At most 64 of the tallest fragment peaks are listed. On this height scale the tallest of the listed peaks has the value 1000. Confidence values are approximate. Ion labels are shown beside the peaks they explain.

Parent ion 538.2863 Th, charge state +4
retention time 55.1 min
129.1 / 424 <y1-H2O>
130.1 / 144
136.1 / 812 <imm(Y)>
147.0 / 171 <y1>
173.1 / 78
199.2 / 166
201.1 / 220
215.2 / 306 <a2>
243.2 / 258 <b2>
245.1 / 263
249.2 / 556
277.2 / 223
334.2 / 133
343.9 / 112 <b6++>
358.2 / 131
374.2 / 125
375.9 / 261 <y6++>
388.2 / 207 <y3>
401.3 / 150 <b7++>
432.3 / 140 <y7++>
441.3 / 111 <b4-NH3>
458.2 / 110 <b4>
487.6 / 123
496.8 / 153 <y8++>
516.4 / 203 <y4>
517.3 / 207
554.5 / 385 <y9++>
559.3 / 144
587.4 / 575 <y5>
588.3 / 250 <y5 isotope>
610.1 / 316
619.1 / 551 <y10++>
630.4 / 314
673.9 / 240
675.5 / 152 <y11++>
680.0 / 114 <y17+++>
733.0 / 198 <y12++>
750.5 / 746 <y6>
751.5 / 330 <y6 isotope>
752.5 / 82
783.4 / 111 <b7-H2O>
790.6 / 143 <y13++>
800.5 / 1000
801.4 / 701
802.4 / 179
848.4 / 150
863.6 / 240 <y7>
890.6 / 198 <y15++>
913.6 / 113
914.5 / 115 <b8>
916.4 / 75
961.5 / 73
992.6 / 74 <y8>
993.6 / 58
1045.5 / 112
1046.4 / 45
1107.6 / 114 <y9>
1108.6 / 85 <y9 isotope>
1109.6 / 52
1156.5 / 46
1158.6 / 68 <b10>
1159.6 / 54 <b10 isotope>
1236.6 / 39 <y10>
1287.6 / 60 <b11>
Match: LEKSIDDLEDELYAQKLK
Confidence: near certain
Error: +0.3 ppm | Matched intensity: 57% | Backbone bonds with an ion: 16 of 17 | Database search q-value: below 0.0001 | Neutral mass: 2149.116 Da

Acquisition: The sample was obtained from Mus musculus. Sample details: strain: TX1072 female embryonic stem cell line or derived clone; material: embryonic stem cell nuclear extract; extract: anti-FLAG immunoprecipitation, on-bead digest. Protease for the digest: trypsin. Data were collected with HCD fragmentation on Orbitrap Fusion. Fragment masses are of low resolution, good to about 0.5 m/z.